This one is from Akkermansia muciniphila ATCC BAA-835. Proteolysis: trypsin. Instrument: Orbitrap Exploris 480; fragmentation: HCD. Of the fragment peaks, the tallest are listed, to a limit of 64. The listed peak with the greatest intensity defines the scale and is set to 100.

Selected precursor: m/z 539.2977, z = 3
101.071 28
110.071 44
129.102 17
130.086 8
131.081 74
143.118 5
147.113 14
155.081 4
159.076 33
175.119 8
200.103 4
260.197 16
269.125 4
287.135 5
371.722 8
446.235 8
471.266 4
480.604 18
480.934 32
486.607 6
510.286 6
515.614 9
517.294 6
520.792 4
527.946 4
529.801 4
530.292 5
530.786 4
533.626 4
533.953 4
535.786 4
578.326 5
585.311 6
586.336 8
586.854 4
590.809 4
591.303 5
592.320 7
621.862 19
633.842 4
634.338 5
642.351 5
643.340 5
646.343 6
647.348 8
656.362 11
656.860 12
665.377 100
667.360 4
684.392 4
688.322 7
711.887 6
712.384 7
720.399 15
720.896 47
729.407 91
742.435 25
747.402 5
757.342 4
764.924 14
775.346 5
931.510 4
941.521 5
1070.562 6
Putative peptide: SAQSALRQKEQELK
Probability: 99%
Mods: none | Elemental formula: C67H118N22O24 | Monoisotopic mass: 1614.8689 Da | Cleavages seen: 9 of 13 | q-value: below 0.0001 | Neutral mass: 1614.871 Da
Peak identities:
147.113,y_1
260.197,y_2
517.294,y_4
646.343,y_5
529.801,y_8^2
621.862,y_10^2
665.377,y_11^2
729.407,y_12^2
486.607,y_12^3
764.924,y_13^2
510.286,y_13^3
159.076,b_2
287.135,b_3
129.102,y_1-18
130.086,y_1-17
520.792,y_8-18^2
656.860,y_11-17^2
720.399,y_12-18^2
720.896,y_12-17^2
269.125,b_3-18
131.081,a_2
533.626,precursor-17^3
200.103,internal AQ
101.071,immonium Q
Probable co-eluting peptide: RTGGVGGCSTPGRVWK [z=3] - b_5 471.266, b_7 585.311, b_8 688.322, y_6 742.435, b_9 775.346